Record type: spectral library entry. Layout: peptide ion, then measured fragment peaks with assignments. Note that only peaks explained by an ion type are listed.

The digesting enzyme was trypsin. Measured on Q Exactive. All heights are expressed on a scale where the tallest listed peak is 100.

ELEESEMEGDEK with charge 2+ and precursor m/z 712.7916
[102.0556,64.3] (a1)
[129.1025,24.9] (y1-H2O)
[130.0866,6.5] (y1-NH3)
[147.1129,19.4] (y1)
[199.0714,6.6] (internal ES-H2O)
[215.1394,100.0] (a2)
[217.0822,14.3] (internal ES)
[225.1237,44.4] (b2-H2O)
[241.0818,32.0] (internal EE-H2O)
[243.1339,28.4] (b2)
[258.1448,18.0] (y2-H2O)
[259.0926,33.1] (internal EE)
[261.0906,6.2] (internal EM)
[276.1557,28.9] (y2)
[354.1663,20.3] (b3-H2O)
[433.1381,5.3] (internal MEGD)
[448.2043,38.6] (y4)
[483.2092,11.2] (b4-H2O)
[577.2473,25.0] (y5)
[708.2874,26.3] (y6)
[819.3180,6.2] (y7-H2O)
[837.3301,22.0] (y7)
[924.3624,52.9] (y8)
[1035.3917,11.6] (y9-H2O)
[1053.4061,23.9] (y9)
[1182.4515,22.2] (y10)
ID confidence: 99%

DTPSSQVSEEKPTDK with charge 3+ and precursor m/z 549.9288
[129.1026,30.6] (y1-H2O)
[130.0865,15.5] (y1-NH3)
[147.1130,16.5] (y1)
[157.0977,30.2] (internal PS-CO)
[185.0925,19.7] (internal PS)
[189.0874,100.0] (a2)
[199.0718,4.8] (b2-H2O)
[199.1084,5.0] (internal TP)
[216.0984,20.9] (internal SQ)
[217.0825,39.7] (b2)
[244.1292,4.5] (y2-H2O)
[262.1399,6.9] (y2)
[285.1201,4.3] (internal SSQ-H2O)
[303.1303,7.1] (internal SSQ)
[400.1828,30.0] (internal PSSQ)
[442.2301,4.8] (y4-H2O)
[460.2408,51.3] (y4)
[499.2512,6.1] (internal PSSQV)
[588.3373,6.2] (y5)
[667.8280,4.3] (y12++)
[717.3804,5.7] (y6)
[846.4216,9.1] (y7)
[933.4524,43.0] (y8)
[1032.5199,17.7] (y9)
[1247.6018,6.2] (y11)
ID confidence: 99%